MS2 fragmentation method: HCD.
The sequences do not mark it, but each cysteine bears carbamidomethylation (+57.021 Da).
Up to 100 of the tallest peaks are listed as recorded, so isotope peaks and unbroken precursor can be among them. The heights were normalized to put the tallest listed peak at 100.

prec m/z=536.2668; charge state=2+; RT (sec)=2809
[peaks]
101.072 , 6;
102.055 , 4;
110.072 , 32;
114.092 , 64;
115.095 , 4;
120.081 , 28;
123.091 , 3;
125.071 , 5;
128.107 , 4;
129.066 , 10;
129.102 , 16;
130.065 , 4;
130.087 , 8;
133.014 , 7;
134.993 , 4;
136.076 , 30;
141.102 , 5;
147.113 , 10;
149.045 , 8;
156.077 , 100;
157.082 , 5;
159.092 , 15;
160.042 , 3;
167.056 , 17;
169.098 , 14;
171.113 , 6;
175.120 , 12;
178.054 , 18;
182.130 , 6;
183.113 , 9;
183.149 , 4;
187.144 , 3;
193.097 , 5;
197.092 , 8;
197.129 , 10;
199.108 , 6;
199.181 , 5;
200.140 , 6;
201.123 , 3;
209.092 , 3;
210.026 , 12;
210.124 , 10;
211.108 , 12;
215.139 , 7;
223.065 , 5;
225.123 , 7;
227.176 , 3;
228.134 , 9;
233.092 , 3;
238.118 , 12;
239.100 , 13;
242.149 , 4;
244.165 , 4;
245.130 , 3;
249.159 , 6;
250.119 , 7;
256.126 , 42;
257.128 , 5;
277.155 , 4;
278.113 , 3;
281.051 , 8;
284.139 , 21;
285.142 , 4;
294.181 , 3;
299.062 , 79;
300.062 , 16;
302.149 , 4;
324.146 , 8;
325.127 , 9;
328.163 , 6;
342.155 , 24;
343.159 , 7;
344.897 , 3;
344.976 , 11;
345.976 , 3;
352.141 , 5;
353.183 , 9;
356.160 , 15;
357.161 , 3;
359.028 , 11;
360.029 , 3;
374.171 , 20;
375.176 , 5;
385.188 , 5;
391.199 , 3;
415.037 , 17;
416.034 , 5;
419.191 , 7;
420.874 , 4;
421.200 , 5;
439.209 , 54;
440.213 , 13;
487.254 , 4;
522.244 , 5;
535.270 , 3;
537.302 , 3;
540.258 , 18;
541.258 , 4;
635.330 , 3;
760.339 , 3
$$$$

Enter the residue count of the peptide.
It has 8 residues.

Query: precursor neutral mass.
Neutral mass: 1070.519 Da; formula: (m/z − 1.00728) × 2.

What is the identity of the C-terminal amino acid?
Residue: histidine (H).

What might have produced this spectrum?
(ac)-VNYLTPWH, high

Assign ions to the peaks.
- Imm-H, 110.072
- a1, 114.092
- a1 isotope, 115.095
- Imm-Y, 136.076
- y1, 156.077
- y1 isotope, 157.082
- Imm-W, 159.092
- int. TP-CO, 171.113
- int. LT-CO, 187.144
- int. LT-H2O, 197.129
- int. TP, 199.108
- int. LT, 215.139
- a2, 228.134
- b2-H2O, 238.118
- b2-NH3, 239.100
- int. YL-CO, 249.159
- int. NY-CO, 250.119
- b2, 256.126
- b2 isotope, 257.128
- int. YL, 277.155
- int. NY, 278.113
- int. PW, 284.139
- int. PW isotope, 285.142
- y2-H2O, 324.146
- y2, 342.155
- y2 isotope, 343.159
- int. TPW, 385.188
- a3, 391.199
- b3, 419.191
- y3-H2O, 421.200
- y3, 439.209
- y3 isotope, 440.213
- y4-H2O, 522.244
- y4, 540.258
- y4 isotope, 541.258
- y5-H2O, 635.330

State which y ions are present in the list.
y1, y2, y3 and y4.

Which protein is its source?
Sperm microtubule inner protein 8 (SPMIP8, Q6URK8), residues 209 to 216.

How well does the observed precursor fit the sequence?
Taking 536.2665 as the calculated m/z, the error equals +0.5 ppm.

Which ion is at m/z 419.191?
m/z 419.191, ion b3, the first 3 residues (VNY), charge 1+.